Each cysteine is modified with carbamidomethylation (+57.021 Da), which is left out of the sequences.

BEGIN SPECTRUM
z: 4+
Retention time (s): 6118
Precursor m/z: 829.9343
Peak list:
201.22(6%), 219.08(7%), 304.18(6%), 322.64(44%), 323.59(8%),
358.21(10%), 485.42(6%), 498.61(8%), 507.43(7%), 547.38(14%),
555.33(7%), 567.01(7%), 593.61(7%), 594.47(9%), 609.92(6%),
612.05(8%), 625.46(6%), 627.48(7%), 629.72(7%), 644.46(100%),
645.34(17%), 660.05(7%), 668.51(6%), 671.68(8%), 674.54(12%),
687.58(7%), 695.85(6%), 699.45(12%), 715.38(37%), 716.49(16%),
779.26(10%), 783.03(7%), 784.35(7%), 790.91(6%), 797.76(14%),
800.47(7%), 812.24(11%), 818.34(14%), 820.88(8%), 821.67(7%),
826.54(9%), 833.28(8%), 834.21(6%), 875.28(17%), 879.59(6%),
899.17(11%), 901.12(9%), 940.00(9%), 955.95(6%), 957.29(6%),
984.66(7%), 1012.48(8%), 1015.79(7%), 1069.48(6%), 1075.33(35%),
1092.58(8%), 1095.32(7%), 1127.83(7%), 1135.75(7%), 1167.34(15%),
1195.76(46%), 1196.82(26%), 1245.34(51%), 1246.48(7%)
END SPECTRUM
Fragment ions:
322.64 → y6++
358.21 → y7++
547.38 → y5
627.48 → y6-NH3
644.46 → y6
645.34 → y6 iso1
674.54 → b20+++
715.38 → y7
716.49 → y7 iso1
797.76 → b24+++
875.28 → b18++
984.66 → y10
1075.33 → b21++
1135.75 → b12
1167.34 → b23++
1195.76 → b24++
1245.34 → b25++
Sequence: GLLDGLLGHGSDLSADEVDRQLAGVLAPGESVR - good
Modified residues: none
Elemental formula: C141H234N42O50
Theoretical neutral mass: 3315.7059 Da
Bond coverage: 10 of 32
Order not fixed by the main ion series: G1-D12, L13-V18, D19-R20, L22-A23, G29-R33

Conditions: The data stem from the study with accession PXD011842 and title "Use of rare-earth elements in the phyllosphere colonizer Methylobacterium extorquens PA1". Material from Methylorubrum extorquens PA1 was analysed. Sample conditions: strain: PA1; material: bacterial cells. The proteins underwent trypsin digestion. These are HCD spectra acquired on Orbitrap Fusion. Expect fragment mass errors of up to 0.5 m/z.